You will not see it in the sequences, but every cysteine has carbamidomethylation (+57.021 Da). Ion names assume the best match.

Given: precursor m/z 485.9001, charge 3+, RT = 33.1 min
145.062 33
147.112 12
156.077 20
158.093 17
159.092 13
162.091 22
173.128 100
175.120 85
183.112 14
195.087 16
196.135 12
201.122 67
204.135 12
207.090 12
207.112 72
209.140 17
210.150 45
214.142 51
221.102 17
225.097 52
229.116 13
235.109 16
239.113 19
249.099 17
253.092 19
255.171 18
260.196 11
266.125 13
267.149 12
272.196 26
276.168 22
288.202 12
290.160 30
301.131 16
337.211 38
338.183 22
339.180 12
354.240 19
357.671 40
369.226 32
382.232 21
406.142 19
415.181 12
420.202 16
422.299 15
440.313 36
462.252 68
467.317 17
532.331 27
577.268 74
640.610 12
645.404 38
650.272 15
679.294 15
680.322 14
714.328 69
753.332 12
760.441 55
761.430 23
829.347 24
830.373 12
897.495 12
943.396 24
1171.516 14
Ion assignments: y1 +R at 175.120, y2 +L at 288.202, y4 +ML at 532.331, y5 +L at 645.404, y6 +D at 760.441, y7 +H at 897.495, b8 2+ at 406.142, y1-NH3 at 158.093
Proposed sequence: PGDDSSHDLMLLR
Chance of being right: 0.99
Theoretical neutral mass: 1454.6824 Da; Explained intensity: 15%; Backbone bonds with an ion: 6 of 12; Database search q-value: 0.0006; From protein: Prostate-specific antigen (KLK3, P07288); Protein positions: 113-125; Protein's organism: Homo sapiens; Measured neutral mass: 1454.678 Da; Residues the ladder does not order: P1-S6, M10-L11

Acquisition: organism=Homo sapiens. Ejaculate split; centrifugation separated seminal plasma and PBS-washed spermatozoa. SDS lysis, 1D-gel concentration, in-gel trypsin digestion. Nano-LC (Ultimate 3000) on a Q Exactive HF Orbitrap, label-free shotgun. Recorded for this sample: material: spermatozoa; clinical group: healthy normozoospermic fertile. The proteins had been digested by trypsin. Mass spectrometer: Q Exactive HF.